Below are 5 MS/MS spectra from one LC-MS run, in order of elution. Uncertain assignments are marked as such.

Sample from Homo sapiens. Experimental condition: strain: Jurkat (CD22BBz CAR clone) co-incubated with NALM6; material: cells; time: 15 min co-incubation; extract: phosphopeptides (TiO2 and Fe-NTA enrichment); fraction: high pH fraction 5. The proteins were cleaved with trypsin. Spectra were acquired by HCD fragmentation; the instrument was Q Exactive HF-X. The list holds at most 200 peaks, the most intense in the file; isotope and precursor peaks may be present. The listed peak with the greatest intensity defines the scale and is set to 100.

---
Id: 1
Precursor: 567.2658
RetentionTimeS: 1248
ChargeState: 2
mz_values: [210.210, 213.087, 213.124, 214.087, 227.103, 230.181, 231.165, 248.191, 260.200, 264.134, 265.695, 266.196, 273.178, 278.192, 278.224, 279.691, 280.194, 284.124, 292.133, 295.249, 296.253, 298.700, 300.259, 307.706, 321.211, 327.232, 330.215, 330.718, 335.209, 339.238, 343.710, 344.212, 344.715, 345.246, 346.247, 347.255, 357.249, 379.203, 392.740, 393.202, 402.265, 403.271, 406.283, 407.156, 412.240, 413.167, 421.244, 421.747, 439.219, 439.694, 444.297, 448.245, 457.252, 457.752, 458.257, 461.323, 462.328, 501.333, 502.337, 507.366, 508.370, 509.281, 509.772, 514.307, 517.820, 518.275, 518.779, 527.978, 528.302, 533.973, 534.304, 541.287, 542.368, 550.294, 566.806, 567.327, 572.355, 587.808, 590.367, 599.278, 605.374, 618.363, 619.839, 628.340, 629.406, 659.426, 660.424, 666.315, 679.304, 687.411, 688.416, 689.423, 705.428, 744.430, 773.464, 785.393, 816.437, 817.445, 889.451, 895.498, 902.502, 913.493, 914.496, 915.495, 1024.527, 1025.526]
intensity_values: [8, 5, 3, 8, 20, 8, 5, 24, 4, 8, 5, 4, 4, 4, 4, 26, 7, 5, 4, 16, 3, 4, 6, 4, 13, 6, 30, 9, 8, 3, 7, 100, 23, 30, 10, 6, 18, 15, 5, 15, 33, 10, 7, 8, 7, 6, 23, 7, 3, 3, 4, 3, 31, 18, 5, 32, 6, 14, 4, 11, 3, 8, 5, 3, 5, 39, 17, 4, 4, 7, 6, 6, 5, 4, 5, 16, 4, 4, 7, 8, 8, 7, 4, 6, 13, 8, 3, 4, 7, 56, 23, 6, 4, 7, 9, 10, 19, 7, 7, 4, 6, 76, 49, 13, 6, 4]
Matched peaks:
* 260.200 = y2
* 292.133 = b3-H3PO4
* 339.238 = y3-H2O
* 357.249 = y3
* 407.156 = b4-H3PO4
* 412.240 = y8-H2O++
* 421.244 = y8++
* 421.747 = y8++ iso1
* 518.275 = parent-H3PO4++
* 518.779 = parent-H3PO4++ iso1
* 542.368 = y5
* 629.406 = y6
* 679.304 = b7-H3PO4
* 744.430 = y7
* 889.451 = b9-H3PO4
Top hit: (-17.03)-QT(+79.97)PDSGKPLK
Match probability: 0.90
Modifications: cyclisation to pyroglutamate on the N-terminus and phosphorylation on T2; Formula: C46H77N12O19P; Matched intensity: 13%; Precursor neutral mass: 1132.517 Da; Order taken from the database: Q1-T2, G6-K7, L9-K10

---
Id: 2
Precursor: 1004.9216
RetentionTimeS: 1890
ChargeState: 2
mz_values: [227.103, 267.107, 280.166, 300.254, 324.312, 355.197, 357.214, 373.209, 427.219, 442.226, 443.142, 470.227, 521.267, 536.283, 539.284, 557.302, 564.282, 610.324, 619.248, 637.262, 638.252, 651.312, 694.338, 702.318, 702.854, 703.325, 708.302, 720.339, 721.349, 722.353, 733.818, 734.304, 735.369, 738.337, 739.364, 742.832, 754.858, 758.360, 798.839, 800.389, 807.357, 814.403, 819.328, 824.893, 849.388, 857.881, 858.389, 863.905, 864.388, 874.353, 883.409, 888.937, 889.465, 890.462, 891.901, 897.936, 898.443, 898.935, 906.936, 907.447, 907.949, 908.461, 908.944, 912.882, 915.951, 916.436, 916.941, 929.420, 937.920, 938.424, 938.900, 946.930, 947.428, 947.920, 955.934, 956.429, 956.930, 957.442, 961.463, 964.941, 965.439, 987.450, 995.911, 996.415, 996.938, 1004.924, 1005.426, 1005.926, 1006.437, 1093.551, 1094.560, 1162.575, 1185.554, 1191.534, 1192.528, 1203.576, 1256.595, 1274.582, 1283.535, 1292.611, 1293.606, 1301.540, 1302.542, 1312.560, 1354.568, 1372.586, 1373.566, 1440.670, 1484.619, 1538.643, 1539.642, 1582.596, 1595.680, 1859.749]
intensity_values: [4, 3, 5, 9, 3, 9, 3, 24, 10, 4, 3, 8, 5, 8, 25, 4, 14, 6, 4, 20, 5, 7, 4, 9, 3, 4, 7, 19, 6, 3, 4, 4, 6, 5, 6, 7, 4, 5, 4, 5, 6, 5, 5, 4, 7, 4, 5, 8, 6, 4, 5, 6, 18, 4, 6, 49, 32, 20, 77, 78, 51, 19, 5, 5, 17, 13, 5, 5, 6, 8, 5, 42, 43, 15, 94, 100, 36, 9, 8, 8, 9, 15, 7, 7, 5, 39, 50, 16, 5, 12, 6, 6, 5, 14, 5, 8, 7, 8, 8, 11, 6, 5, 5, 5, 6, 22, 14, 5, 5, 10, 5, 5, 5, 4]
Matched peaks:
* 227.103 = internal PE
* 280.166 = b3-H2O
* 355.197 = y3-H2O
* 373.209 = y3
* 427.219 = b4
* 442.226 = y4-H3PO4
* 536.283 = a5
* 539.284 = y5-H3PO4
* 564.282 = b5
* 610.324 = y6-H3PO4
* 619.248 = y5-H2O
* 637.262 = y5
* 651.312 = b6
* 708.302 = y6
* 720.339 = b7-H3PO4
* 721.349 = b7-H3PO4 iso1
* 722.353 = b7-H3PO4 iso2
* 739.364 = y7-H3PO4
* 742.832 = y13-H3PO4++
* 807.357 = y14-H3PO4++
* 819.328 = y7-H2O
* 863.905 = y15-H3PO4++
* 912.882 = y15++
* 955.934 = parent-H3PO4++
* 956.429 = parent-H3PO4++ iso1
* 956.930 = parent-H3PO4++ iso2
* 995.911 = parent-H2O++
* 996.415 = parent-H2O++ iso1
* 1004.924 = parent++
* 1005.426 = parent++ iso1
* 1005.926 = parent++ iso2
* 1093.551 = y10-H3PO4
* 1094.560 = y10-H3PO4 iso1
* 1191.534 = y10
* 1192.528 = y10 iso1
* 1203.576 = b11-H3PO4
* 1283.535 = b11-H2O
* 1301.540 = b11
* 1302.542 = b11 iso1
* 1354.568 = b12-H2O
* 1372.586 = b12
* 1538.643 = b14-H3PO4
* 1539.642 = b14-H3PO4 iso1
Top hit: SPLEHSS(+79.97)PEKEAPS(+79.97)PEK
Match probability: 0.95
Modifications: phosphorylation on S7 and phosphorylation on S14; Formula: C79H127N21O36P2; Matched intensity: 45%; Precursor neutral mass: 2007.829 Da; Order taken from the database: S1-P2, L3-E4, P8-E11, P13-S14, P15-K17

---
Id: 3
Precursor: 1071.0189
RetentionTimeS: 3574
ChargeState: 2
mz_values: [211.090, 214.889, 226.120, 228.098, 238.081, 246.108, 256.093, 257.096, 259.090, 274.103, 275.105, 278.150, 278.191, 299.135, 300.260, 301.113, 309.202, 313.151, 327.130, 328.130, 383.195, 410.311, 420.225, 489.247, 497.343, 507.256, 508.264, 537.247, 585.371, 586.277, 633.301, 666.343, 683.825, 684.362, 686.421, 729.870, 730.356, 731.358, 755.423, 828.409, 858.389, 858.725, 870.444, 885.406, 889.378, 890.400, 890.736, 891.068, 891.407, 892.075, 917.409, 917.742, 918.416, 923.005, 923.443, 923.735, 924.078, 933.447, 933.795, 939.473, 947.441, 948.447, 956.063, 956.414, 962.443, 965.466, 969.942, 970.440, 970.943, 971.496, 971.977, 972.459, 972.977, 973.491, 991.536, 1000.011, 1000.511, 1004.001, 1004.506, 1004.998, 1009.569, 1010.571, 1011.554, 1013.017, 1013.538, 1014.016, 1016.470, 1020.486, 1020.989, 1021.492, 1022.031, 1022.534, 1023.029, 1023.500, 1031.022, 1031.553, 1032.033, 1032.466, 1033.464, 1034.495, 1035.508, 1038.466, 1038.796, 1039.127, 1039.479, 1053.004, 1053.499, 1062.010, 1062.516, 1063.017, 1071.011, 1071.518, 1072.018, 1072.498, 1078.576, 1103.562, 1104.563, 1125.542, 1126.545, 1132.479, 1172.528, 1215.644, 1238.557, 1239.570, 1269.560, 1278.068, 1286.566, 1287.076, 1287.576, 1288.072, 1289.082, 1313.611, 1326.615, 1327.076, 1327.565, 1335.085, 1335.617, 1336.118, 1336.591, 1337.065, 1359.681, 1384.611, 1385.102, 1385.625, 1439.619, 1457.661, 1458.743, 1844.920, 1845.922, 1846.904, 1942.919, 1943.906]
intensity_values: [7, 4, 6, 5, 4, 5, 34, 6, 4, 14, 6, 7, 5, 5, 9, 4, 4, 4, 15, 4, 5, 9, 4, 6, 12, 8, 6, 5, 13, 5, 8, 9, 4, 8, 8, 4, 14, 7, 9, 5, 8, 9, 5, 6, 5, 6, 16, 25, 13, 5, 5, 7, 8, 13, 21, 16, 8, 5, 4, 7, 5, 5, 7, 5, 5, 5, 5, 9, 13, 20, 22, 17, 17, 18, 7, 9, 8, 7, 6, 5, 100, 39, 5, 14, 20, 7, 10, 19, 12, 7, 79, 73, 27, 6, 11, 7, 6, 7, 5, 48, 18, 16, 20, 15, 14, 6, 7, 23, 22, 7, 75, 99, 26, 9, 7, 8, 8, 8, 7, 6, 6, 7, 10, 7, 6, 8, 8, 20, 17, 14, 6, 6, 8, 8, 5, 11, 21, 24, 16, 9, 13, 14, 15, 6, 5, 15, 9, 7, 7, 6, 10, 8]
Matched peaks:
* 278.150 = b3-H2O
* 383.195 = b4
* 585.371 = y5
* 666.343 = b7-H2O
* 684.362 = b7
* 686.421 = y6
* 828.409 = b9
* 923.443 = y17++
* 933.447 = b18++
* 947.441 = b10-H2O
* 948.447 = b10-H2O iso1
* 965.466 = b10
* 971.496 = y19-H3PO4++
* 971.977 = y18++
* 1009.569 = y9
* 1010.571 = y9 iso1
* 1020.486 = y19++
* 1020.989 = y19++ iso1
* 1021.492 = y19++ iso2
* 1022.031 = parent-H3PO4++
* 1022.534 = parent-H3PO4++ iso1
* 1023.029 = parent-H3PO4++ iso2
* 1034.495 = b11-H3PO4
* 1062.010 = parent-H2O++
* 1062.516 = parent-H2O++ iso1
* 1063.017 = parent-H2O++ iso2
* 1078.576 = y10-H3PO4
* 1132.479 = b11
* 1215.644 = y11-H3PO4
* 1313.611 = y11
* 1359.681 = y13-H3PO4
* 1457.661 = y13
* 1458.743 = y14-H3PO4
* 1844.920 = y18-H3PO4
* 1845.922 = y18-H3PO4 iso1
* 1942.919 = y18
* 1943.906 = y18 iso1
Top hit: TPPSTTVGSHS(+79.97)PPETPVLTR
Match probability: 0.99
Modifications: phosphorylation on S11; Formula: C89H146N25O34P; Matched intensity: 36%; Precursor neutral mass: 2140.023 Da; Order taken from the database: T5-V7, G8-S9, P12-E14, P16-L18, T19-R20

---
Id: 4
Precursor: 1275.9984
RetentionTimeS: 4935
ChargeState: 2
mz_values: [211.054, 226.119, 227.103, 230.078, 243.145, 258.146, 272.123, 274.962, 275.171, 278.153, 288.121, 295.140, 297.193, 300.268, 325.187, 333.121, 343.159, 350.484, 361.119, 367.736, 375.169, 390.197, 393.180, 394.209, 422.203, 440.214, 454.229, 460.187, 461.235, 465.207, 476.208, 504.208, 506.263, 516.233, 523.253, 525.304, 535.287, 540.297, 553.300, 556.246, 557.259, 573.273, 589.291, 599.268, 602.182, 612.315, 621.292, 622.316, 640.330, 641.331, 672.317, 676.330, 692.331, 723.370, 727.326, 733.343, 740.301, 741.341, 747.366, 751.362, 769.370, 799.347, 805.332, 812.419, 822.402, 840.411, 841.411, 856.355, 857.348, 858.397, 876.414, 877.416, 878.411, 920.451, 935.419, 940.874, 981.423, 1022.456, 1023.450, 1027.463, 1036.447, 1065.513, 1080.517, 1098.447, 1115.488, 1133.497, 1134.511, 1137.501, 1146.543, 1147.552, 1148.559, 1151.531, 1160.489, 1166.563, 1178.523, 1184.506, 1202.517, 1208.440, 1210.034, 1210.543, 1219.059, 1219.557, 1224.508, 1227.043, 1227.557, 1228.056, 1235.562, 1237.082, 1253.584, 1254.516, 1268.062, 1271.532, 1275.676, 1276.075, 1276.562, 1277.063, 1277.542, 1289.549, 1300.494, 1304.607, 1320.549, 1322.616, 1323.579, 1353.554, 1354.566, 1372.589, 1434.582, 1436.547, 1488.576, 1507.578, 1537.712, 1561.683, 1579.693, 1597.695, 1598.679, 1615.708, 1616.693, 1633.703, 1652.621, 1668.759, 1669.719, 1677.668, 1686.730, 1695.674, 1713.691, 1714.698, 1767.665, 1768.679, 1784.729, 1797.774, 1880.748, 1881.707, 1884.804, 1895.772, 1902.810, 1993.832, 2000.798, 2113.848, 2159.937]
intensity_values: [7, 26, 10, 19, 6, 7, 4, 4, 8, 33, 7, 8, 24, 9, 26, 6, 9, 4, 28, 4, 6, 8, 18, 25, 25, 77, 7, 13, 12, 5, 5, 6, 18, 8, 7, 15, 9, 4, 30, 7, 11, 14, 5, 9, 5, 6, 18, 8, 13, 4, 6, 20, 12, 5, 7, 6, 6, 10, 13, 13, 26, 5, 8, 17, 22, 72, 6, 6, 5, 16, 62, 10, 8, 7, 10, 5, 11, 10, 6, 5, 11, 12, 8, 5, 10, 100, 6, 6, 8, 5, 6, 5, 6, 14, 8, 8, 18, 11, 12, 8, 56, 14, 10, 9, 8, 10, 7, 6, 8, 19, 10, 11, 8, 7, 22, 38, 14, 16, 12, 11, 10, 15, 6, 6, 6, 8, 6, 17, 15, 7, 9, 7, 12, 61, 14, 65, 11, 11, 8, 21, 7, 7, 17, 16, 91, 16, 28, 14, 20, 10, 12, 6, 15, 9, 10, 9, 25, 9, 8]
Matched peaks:
* 230.078 = b2
* 258.146 = y2-NH3
* 275.171 = y2
* 333.121 = a3
* 361.119 = b3
* 390.197 = y3
* 460.187 = b4
* 461.235 = y4
* 556.246 = b5-NH3
* 573.273 = b5
* 589.291 = y5
* 676.330 = y6
* 747.366 = y7
* 935.419 = y9
* 940.874 = y18-H3PO4++
* 1022.456 = y10
* 1023.450 = y10 iso1
* 1137.501 = y11
* 1224.508 = y12
* 1353.554 = y13
* 1354.566 = y13 iso1
* 1652.621 = y16-H3PO4
* 1767.665 = y17-H3PO4
* 1768.679 = y17-H3PO4 iso1
* 1880.748 = y18-H3PO4
* 1993.832 = y19-H3PO4
Top hit: DNMVLIDS(+79.97)DDESDSGMASQADQK
Match probability: 0.65
Runners-up: DNMVLIDSDDES(+79.97)DSGMASQADQK, 0.25
The fragments leave the site open.
Precursor neutral mass: 2549.982 Da

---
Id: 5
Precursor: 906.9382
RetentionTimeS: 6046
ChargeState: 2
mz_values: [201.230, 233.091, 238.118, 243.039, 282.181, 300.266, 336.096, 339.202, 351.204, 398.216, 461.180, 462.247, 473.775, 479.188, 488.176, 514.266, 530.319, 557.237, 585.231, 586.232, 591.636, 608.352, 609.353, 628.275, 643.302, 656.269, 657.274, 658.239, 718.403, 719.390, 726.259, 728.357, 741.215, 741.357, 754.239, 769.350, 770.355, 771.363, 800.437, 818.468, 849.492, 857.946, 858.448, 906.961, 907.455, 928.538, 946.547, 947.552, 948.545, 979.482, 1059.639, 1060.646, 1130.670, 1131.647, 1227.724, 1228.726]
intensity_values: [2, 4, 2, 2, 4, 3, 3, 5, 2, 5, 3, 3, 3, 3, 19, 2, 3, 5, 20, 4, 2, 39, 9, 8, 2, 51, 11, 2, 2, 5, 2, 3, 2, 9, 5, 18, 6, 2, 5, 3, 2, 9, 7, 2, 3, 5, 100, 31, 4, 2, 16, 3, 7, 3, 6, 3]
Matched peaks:
* 282.181 = internal PAL
* 336.096 = internal S(+79.97)PA
* 339.202 = internal PLQ
* 398.216 = y4
* 462.247 = internal PLGGH
* 473.775 = y9++
* 488.176 = b5-H3PO4
* 530.319 = y10++
* 585.231 = b6-H3PO4
* 586.232 = b6-H3PO4 iso1
* 608.352 = y6
* 609.353 = y6 iso1
* 656.269 = b7-H3PO4
* 657.274 = b7-H3PO4 iso1
* 719.390 = y7-NH3
* 754.239 = b7
* 769.350 = b8-H3PO4
* 770.355 = b8-H3PO4 iso1
* 771.363 = b8-H3PO4 iso2
* 849.492 = y8
* 857.946 = parent-H3PO4++
* 858.448 = parent-H3PO4++ iso1
* 946.547 = y9
* 947.552 = y9 iso1
* 979.482 = b10-H3PO4
* 1059.639 = y10
* 1060.646 = y10 iso1
* 1130.670 = y11
* 1227.724 = y12
* 1228.726 = y12 iso1
Top hit: (-17.03)-QGSYS(+79.97)PALPLQPLGGHK
Match probability: 0.95
Runners-up: (-17.03)-QGS(+79.97)YSPALPLQPLGGHK, 0.05
The fragments leave the site open.
Modifications: cyclisation to pyroglutamate on the N-terminus and phosphorylation on S5; Formula: C79H122N21O26P; Matched intensity: 82%; Precursor neutral mass: 1811.862 Da; Order taken from the database: Q1-S5, L10-Q11, P12-L13, G14-K17